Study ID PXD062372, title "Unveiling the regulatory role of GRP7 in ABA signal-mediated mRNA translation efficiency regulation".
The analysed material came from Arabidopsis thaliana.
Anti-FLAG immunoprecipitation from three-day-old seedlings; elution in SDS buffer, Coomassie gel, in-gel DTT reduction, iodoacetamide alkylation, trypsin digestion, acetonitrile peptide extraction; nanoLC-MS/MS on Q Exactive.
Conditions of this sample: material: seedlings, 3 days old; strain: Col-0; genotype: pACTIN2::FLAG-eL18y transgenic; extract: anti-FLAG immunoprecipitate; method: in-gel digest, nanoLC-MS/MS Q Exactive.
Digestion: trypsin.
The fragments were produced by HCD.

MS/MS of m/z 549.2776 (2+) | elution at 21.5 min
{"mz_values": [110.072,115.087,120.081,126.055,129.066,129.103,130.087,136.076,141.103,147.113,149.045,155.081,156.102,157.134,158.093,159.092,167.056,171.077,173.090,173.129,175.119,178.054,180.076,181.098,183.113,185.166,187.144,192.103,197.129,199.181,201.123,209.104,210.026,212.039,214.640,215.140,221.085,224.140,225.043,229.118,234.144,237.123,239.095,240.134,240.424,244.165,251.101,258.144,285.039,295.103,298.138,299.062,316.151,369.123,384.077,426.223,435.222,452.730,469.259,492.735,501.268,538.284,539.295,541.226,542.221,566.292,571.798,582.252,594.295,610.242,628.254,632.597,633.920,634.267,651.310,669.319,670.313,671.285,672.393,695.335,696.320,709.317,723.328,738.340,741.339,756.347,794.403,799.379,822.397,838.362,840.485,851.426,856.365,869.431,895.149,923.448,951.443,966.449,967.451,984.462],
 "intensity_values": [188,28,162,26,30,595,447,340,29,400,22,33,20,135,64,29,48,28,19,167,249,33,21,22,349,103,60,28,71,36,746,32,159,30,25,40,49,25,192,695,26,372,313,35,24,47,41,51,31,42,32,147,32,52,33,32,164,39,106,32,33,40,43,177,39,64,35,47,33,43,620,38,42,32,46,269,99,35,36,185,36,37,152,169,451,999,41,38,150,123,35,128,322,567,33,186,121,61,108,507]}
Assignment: IDISGVNTEK, carrying a sodium ion in place of a proton (+21.982 Da) at an undetermined site
Estimated confidence: 0.90
Protein match: Large ribosomal subunit protein eL6z (RPL6A, Q9FZ76)
Location: 146-155
Identified fragments: y1 147.113 | y2 298.138 | y6 669.319 | y7 756.347 | y8 869.431 | y8(2+) 435.222 | y9 984.462 | y9(2+) 492.735 | b2 229.118 | b9 951.443 | y1-18 129.103 | y1-17 130.087 | y6-18 651.310 | y7-18 738.340 | y8-18 851.426 | y9-18 966.449 | a2 201.123 | a9 923.448 | internal ISG-18 240.134 | internal ISG 258.144 | internal DIS 316.151